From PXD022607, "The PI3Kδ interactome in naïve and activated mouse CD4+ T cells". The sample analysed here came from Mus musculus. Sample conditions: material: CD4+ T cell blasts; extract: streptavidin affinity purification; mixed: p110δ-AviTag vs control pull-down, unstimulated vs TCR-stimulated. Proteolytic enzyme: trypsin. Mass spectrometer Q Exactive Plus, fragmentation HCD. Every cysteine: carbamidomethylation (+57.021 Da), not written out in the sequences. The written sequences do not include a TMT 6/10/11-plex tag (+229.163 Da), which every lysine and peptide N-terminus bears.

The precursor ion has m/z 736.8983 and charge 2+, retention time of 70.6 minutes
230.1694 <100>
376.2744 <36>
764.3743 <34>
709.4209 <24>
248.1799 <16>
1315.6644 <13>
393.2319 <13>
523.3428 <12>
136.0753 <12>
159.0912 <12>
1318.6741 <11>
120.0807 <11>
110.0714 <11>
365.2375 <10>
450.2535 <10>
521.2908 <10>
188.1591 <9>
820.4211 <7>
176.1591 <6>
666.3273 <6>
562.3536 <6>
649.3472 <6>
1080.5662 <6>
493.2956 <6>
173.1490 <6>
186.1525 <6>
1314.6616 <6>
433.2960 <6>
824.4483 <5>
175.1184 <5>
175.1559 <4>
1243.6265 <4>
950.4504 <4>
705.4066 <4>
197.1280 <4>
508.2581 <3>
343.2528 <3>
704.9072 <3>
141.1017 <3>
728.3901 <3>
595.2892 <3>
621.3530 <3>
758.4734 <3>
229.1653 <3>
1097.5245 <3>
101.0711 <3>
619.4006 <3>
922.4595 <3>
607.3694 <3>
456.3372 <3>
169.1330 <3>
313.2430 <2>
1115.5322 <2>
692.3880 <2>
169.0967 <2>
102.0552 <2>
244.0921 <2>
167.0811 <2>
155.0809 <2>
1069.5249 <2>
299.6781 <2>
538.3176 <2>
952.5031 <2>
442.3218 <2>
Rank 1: YGAQDWFK [99%]
Molecular formula: C65[13C]8H103N13[15N]2O17
Calculated mass: 1471.7865 Da
Mass error: -3.1 ppm
Matched intensity: 65%
Bond coverage: 7 of 7
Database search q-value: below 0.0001
Protein: snRNA-activating protein complex subunit 4 (Snapc4, Q8BP86)
Residues: 419-426
Taxon: Mus musculus
Neutral mass: 1471.782 Da
Ion assignments:
230.1694 <100> intact tag
376.2744 <36> y1
764.3743 <34> b5
709.4209 <24> y3
248.1799 <16> ?
1315.6644 <13> ?
393.2319 <13> b1
523.3428 <12> y2
136.0753 <12> immonium Y
159.0912 <12> immonium W
1318.6741 <11> ?
120.0807 <11> immonium F
110.0714 <11> ?
365.2375 <10> a1
450.2535 <10> b2
521.2908 <10> b3
188.1591 <9> ?
820.4211 <7> ?
176.1591 <6> ?
666.3273 <6> ?
562.3536 <6> ?
649.3472 <6> b4
1080.5662 <6> y7
493.2956 <6> a3
173.1490 <6> ?
186.1525 <6> ?
1314.6616 <6> ?
433.2960 <6> ?
824.4483 <5> y4
175.1184 <5> ?
175.1559 <4> ?
1243.6265 <4> ?
950.4504 <4> b6
705.4066 <4> ?
197.1280 <4> ?
508.2581 <3> ?
343.2528 <3> ?
704.9072 <3> ?
141.1017 <3> ?
728.3901 <3> precursor-NH3(2+)
595.2892 <3> ?
621.3530 <3> a4
758.4734 <3> ?
229.1653 <3> ?
1097.5245 <3> b7
101.0711 <3> immonium Q
619.4006 <3> ?
922.4595 <3> a6
607.3694 <3> ?
456.3372 <3> ?
169.1330 <3> ?
313.2430 <2> ?
1115.5322 <2> ?
692.3880 <2> y3-NH3
169.0967 <2> ?
102.0552 <2> ?
244.0921 <2> int QD
167.0811 <2> ?
155.0809 <2> ?
1069.5249 <2> a7
299.6781 <2> ?
538.3176 <2> ?
952.5031 <2> y5
442.3218 <2> ?